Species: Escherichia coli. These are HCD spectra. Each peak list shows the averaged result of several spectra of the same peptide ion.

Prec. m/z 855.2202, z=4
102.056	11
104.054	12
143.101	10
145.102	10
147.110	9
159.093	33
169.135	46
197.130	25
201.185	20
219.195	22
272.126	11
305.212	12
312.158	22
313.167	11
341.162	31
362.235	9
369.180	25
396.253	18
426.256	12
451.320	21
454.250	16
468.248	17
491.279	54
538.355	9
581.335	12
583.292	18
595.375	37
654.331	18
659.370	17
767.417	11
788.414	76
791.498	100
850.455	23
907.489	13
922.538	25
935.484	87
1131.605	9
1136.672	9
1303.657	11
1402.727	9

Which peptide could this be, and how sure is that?
1) [iTRAQ8plex]-GEPAEFPVN[Deamidated]GVIPGWIEALTLMPVGSK[iTRAQ8plex] (0.99)

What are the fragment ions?
Imm-E: 102.06
Imm-M: 104.05
Imm-W: 159.09
PV-CO internal: 169.14
PV internal: 197.13
VN[Deamidated]G internal: 272.13
intact tag: 305.21
PVN[Deamidated] internal: 312.16
PVN[Deamidated] internal 13C: 313.17
PGW internal: 341.16
b1: 362.24
PVN[Deamidated]G internal: 369.18
y5 2+: 396.25
y1: 451.32
IPGW internal: 454.25
PVN[Deamidated]GV internal: 468.25
b2: 491.28
y2: 538.36
PVN[Deamidated]GVI internal: 581.34
PGWIE internal: 583.29
y3: 595.38
PGWIEA internal: 654.33
b4: 659.37
b5: 788.41
y5: 791.50
a6: 907.49
y6: 922.54
b6: 935.48
b8: 1131.61
y8: 1136.67
b10: 1303.66
b11: 1402.73